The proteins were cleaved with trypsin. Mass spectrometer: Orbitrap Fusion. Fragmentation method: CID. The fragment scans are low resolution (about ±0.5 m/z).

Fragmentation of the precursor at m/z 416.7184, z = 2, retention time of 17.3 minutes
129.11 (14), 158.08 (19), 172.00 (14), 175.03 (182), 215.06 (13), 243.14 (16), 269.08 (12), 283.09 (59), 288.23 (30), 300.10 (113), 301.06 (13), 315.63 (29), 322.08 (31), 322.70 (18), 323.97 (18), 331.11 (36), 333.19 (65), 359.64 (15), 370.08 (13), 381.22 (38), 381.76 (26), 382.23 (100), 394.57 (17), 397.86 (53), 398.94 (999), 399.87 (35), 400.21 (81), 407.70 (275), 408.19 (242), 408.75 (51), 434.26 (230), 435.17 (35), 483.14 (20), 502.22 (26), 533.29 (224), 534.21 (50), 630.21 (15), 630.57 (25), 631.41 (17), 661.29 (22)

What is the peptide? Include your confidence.
NGQVTSAR (prob. 0.99)

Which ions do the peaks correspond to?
{"407.70": "parent-H2O²⁺", "434.26": "y4", "533.29": "y5", "175.03": "y1", "300.10": "b3", "382.23": "b4-NH3", "333.19": "y3", "283.09": "b3-NH3", "534.21": "y5 isotope", "381.22": "b4-H2O", "331.11": "y6²⁺", "435.17": "y4 isotope", "661.29": "y6"}

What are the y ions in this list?
y1, y3, y4, y5 and y6.

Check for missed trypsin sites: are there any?
There are none.

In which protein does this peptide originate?
Serine/threonine-protein phosphatase BSL1 (BSL1, Q8L7U5), residues 303 to 310 (shared; other genes: 2).

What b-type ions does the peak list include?
b3.